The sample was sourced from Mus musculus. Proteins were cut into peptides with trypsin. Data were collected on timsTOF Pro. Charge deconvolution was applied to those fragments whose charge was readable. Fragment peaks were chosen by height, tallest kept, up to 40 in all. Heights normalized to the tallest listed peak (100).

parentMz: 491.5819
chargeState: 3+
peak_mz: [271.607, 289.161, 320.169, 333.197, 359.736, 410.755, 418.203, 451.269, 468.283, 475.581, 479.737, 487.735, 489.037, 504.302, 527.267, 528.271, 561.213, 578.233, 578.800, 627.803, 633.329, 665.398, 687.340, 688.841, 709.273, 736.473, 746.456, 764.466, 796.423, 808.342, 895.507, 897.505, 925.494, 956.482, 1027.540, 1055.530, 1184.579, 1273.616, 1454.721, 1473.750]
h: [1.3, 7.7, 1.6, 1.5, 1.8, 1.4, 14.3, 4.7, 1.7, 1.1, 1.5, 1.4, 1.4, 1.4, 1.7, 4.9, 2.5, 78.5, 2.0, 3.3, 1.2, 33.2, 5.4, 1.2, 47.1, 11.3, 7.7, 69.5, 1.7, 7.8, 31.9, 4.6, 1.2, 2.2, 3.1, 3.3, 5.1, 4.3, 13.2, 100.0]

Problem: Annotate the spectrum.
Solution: y3 = 289.16, y4 = 418.20, y5 = 578.23, y6 = 709.27, y7 = 808.34, y11²⁺ = 687.34, b4 = 451.27, b5 = 665.40, b5²⁺ = 333.20, b6 = 764.47, b7 = 895.51, b8 = 1055.53, b8²⁺ = 528.27, b9 = 1184.58, y5-NH3 = 561.21, y10-H2O²⁺ = 627.80, b3-H2O = 320.17, b6-H2O = 746.46, a6 = 736.47, a8 = 1027.54

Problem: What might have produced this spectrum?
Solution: VTHIK[hydroxyisobutyryl]VMC[Carbamidomethyl]EGGR
Confidence: 90%

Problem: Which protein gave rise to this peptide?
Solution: Tyrosine-protein phosphatase non-receptor type 6 (Ptpn6, P29351), residues 164 to 175.

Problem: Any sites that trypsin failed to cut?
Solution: None.

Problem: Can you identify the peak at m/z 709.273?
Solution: m/z 709.273: y6, the last 6 residues (MCEGGR), charge 1+.